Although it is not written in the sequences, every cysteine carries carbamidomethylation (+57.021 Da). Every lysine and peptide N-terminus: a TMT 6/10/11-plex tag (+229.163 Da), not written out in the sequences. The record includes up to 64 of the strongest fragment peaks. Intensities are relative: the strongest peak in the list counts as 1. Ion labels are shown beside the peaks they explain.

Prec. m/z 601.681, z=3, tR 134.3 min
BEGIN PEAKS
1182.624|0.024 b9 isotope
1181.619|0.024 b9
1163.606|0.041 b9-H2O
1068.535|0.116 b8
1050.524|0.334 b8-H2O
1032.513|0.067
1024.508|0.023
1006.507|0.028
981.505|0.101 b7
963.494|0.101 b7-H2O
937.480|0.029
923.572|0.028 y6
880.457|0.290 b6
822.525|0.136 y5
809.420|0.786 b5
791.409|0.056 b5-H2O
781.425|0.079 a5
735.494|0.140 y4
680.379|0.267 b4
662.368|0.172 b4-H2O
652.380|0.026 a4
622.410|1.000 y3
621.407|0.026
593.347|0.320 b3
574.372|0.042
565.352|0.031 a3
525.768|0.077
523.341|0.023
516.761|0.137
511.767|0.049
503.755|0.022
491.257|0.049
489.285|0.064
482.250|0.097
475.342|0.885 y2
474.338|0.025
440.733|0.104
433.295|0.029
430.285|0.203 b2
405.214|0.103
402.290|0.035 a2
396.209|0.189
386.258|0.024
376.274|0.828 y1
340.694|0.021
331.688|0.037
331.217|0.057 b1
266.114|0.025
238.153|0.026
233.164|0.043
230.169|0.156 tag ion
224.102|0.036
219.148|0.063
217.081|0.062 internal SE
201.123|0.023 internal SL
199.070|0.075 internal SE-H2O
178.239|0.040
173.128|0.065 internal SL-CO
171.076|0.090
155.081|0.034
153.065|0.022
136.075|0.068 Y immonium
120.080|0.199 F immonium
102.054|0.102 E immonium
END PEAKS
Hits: {"TVYSEATSLFVK": "firm"}
Modified residues: only the fixed ones | Chemical formula: C78[13C]8H137N15[15N]2O24 | Calculated monoisotopic mass: 1802.0231 Da | Source protein: Acyl-coenzyme A thioesterase THEM4 (THEM4, A0ABI7ZE61) | Location: 280-291 | Protein's organism: Felis catus

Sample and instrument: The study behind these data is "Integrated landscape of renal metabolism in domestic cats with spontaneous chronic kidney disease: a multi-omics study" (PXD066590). Sample from Felis catus. Sample conditions: material: kidney cortex. Enzymatic digestion was performed using trypsin. Measured on Orbitrap Fusion Lumos.